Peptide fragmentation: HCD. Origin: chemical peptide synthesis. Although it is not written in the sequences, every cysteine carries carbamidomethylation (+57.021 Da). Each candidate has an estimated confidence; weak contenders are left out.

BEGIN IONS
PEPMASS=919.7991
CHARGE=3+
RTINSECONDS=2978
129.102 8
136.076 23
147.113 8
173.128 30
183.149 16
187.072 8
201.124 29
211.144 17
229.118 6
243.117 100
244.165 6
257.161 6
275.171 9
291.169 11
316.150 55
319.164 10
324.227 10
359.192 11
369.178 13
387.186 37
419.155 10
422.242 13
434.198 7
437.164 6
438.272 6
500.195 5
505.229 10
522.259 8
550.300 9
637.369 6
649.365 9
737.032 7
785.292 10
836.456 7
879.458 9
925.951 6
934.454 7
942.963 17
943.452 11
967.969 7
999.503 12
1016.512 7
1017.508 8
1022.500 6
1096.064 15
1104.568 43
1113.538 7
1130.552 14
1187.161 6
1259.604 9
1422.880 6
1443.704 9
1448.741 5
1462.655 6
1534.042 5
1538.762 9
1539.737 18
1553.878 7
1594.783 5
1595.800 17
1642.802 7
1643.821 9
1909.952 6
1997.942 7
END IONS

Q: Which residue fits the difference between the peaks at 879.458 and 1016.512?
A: Gap: 137.054 | Match: histidine (H) | Residue mass: 137.059

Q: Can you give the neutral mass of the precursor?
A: Using (m/z − 1.00728) × 3, the mass is 2756.375 Da.

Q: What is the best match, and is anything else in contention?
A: SLDAYPILNQAQALENHTEVQFQK
Est. probability: 0.99
Not ruled out: none found

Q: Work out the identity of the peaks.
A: 129.10 y(1)-H2O, 136.08 imm. Y, 147.11 y(1), 173.13 a(2), 183.15 int. PI-CO, 187.07 int. DA, 201.12 b(2), 211.14 int. PI, 229.12 int. LD, 257.16 y(2)-H2O, 275.17 y(2), 316.15 b(3), 324.23 int. PIL, 359.19 a(4), 369.18 b(4)-H2O, 387.19 b(4), 422.24 y(3), 438.27 int. PILN, 550.30 y(4), 637.37 int. PILNQA, 649.37 y(5), 879.46 y(7), 934.45 y(16)-NH3^2, 942.96 y(16)^2, 999.50 y(17)^2, 1016.51 y(8), 1017.51 y(8)+i, 1096.06 y(19)-NH3^2, 1113.54 y(9)-NH3, 1130.55 y(9), 1259.60 y(10), 1443.70 y(12), 1642.80 y(14)

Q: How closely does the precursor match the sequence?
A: The theoretical m/z is 919.7996, which gives an error of -0.5 ppm.

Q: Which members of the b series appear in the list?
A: b2, b3 and b4.

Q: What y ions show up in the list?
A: y1, y2, y3, y4, y5, y7, y8, y9, y10, y12, y14, y16 and y17.